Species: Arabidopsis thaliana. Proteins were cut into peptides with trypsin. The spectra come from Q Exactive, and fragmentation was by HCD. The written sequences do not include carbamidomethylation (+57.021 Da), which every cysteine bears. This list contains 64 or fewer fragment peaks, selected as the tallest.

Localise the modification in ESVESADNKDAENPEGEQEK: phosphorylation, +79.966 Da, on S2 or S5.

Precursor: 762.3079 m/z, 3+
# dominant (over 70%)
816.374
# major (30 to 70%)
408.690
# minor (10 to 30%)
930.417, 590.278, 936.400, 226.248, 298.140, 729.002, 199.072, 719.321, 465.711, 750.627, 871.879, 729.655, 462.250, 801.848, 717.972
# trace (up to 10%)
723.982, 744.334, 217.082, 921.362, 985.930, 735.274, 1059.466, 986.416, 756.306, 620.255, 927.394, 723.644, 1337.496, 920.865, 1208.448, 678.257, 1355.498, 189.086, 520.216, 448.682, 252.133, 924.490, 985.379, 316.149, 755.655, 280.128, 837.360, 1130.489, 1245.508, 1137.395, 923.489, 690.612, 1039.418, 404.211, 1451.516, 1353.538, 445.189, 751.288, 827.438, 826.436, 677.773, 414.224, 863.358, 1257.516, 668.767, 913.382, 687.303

On the basis of b2 at 217.082, y16 2+ at 920.865 and y17 2+ at 985.379, the site that fits is S5, not S2. The modified site is S5, giving ESVES[Phospho]ADNKDAENPEGEQEK.

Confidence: high
Marked peaks: 189.086 is a2 | 199.072 is b2-H2O | 217.082 is b2 | 298.140 is b3-H2O | 316.149 is b3 | 404.211 is y3 | 408.690 is y7 2+ | 445.189 is b4 | 465.711 is y8 2+ | 590.278 is y5 | 678.257 is b12 2+ | 719.321 is y6 | 729.655 is precursor-H3PO4 3+ | 735.274 is b13 2+ | 744.334 is y13 2+ | 756.306 is precursor-H2O 3+ | 801.848 is y14 2+ | 816.374 is y7 | 837.360 is y15 2+ | 871.879 is y16-H3PO4 2+ | 913.382 is y8-NH3 | 920.865 is y16 2+ | 921.362 is y16 2+ iso1 | 930.417 is y8 | 936.400 is y17-H3PO4 2+ | 985.379 is y17 2+ | 985.930 is y18-H3PO4 2+ | 1059.466 is y9 | 1130.489 is y10 | 1208.448 is b11-H2O | 1245.508 is y11 | 1257.516 is b12-H3PO4 | 1337.496 is b12-H2O | 1355.498 is b12 | 1451.516 is b13-H2O